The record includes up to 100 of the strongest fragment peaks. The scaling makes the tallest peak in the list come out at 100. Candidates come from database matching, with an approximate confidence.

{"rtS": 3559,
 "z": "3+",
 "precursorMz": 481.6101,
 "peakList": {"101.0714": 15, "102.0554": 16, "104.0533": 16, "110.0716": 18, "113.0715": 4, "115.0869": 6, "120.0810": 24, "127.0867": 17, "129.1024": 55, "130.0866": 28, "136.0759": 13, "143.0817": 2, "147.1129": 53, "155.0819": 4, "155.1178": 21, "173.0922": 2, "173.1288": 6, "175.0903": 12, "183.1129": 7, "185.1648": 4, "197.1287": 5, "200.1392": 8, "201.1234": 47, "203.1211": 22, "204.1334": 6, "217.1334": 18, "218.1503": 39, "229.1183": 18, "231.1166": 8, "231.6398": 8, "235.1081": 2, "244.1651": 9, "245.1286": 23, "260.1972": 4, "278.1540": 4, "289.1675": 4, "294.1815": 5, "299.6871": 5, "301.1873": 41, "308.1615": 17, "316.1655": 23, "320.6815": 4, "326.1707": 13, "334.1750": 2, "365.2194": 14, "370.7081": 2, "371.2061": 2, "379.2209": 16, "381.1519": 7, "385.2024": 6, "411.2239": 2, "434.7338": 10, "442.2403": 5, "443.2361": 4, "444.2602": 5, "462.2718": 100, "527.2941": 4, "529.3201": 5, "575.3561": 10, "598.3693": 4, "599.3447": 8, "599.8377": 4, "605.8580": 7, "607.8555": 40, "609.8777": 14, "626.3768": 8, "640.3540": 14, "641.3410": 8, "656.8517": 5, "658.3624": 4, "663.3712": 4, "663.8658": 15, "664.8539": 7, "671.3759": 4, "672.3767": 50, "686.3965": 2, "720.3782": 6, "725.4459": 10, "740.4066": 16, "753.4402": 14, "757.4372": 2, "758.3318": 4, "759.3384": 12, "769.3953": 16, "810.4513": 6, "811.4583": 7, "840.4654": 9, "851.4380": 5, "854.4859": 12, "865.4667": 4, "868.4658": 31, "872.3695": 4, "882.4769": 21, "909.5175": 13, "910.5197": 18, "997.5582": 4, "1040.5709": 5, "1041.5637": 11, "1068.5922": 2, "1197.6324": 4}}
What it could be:
  VEGRLANQIPFAK 99%
Modifications: none
Formula: C65H107N19O18
Bonds covered: 9 of 12
Taxon: Mus musculus
Neutral mass: 1441.808 Da
Order not fixed by the main ion series: G3-R4, L5-N7
Labelled peaks: 101.0714 is immonium Q; 102.0554 is immonium E; 120.0810 is immonium F; 129.1024 is y_1-H2O; 130.0866 is y_1-NH3; 147.1129 is y_1; 183.1129 is y_3^2; 200.1392 is y_2-H2O; 201.1234 is a_2; 217.1334 is internal PF-CO; 218.1503 is y_2; 229.1183 is b_2; 231.6398 is y_4^2; 245.1286 is internal PF; 316.1655 is internal PFA; 365.2194 is y_3; 370.7081 is b_7^2; 434.7338 is b_8^2; 442.2403 is b_4; 444.2602 is y_4-H2O; 462.2718 is y_4; 575.3561 is y_5; 599.3447 is y_11-NH3^2; 607.8555 is y_11^2; 663.3712 is y_12-H2O^2; 663.8658 is y_12-NH3^2; 672.3767 is y_12^2; 740.4066 is b_7; 840.4654 is a_8; 851.4380 is b_8-NH3; 868.4658 is b_8

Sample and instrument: The sample analysed here came from Mus musculus. Conditions of this sample: strain: C57BL/10J; extract: SDS lysate, MED FASP LysC and trypsin digest. The proteins underwent trypsin digestion. Instrument used: Q Exactive HF. Fragmentation used: HCD.